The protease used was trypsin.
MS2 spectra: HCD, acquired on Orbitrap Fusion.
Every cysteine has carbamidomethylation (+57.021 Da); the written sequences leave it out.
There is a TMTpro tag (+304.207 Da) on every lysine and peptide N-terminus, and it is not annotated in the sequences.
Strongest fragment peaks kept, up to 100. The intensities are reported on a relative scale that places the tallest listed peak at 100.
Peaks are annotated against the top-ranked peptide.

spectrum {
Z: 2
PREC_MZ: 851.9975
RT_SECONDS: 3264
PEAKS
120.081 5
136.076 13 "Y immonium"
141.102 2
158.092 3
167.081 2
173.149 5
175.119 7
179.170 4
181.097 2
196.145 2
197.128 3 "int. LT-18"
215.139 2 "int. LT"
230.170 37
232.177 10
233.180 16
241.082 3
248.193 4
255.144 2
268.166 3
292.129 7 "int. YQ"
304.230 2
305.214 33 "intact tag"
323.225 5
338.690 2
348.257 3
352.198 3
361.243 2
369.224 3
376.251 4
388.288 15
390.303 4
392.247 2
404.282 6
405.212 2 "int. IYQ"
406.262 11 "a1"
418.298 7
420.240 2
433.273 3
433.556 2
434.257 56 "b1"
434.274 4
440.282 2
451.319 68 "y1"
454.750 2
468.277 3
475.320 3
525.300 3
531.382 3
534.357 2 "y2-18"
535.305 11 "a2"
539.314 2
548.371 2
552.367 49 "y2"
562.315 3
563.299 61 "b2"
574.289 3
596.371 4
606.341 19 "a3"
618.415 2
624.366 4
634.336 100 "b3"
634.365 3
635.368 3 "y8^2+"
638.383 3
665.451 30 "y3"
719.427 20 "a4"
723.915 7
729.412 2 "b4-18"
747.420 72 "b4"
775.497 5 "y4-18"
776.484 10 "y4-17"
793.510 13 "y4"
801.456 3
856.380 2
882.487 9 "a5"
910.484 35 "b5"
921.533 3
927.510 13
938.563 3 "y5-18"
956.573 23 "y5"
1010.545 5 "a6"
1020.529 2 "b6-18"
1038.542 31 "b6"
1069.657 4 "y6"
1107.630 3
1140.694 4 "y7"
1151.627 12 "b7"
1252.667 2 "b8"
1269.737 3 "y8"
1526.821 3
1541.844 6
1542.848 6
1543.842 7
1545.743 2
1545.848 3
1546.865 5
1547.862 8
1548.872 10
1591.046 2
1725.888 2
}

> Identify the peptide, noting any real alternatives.
EEAIYQLTK, 99%

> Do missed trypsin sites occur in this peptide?
No, none.

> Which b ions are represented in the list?
b1, b2, b3, b4, b5, b6, b7 and b8.

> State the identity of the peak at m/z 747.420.
m/z 747.420 is identified as b4, representing the first 4 residues (EEAI), charge 1+.

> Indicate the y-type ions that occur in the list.
y1, y2, y3, y4, y5, y6, y7 and y8.